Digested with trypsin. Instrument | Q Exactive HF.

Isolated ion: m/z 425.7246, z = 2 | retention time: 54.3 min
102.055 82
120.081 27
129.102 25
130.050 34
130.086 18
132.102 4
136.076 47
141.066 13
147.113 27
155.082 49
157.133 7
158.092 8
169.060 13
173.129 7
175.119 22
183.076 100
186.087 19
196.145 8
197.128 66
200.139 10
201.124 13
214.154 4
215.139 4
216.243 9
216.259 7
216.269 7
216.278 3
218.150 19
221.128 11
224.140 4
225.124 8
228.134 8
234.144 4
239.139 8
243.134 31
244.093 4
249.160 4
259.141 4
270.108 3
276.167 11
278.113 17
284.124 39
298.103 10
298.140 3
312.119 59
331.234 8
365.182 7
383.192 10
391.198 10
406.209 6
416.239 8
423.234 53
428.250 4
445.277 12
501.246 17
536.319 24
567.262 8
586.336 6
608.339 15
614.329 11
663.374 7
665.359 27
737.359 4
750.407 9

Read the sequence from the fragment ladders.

Precursor record: m/z 425.7246 | charge 2+ | neutral mass 849.435 Da.

y ladder as read from the C-terminus, with water plus a proton (19.018) as the base:
y1 175.119: +156.101 = R
y2 276.167: +101.048 = T
y3 423.234: +147.067 = F
y4 536.319: +113.085 = L/I
y5 665.359: +129.040 = E
Remaining mass between the last y ion and MH+: 185.08 = a gap, perhaps A + N, or G + Q

Reading, N- to C-terminus: [gap 185.08]ELFTR (unresolved stretches are given as masses). L is written for L/I.

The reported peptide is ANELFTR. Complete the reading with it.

- AN: calculated 185.080, observed 185.08
Calculated mass 849.434 Da; observed 849.435 Da.

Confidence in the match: 98%
Peaks accounted for: immonium E (102.055), immonium F (120.081), a2 (158.092), b2-NH3 (169.060), y1 (175.119), b2 (186.087), y2-NH3 (259.141), y2 (276.167), b3-NH3 (298.103), y3-NH3 (406.209), y3 (423.234), y4 (536.319), y5 (665.359)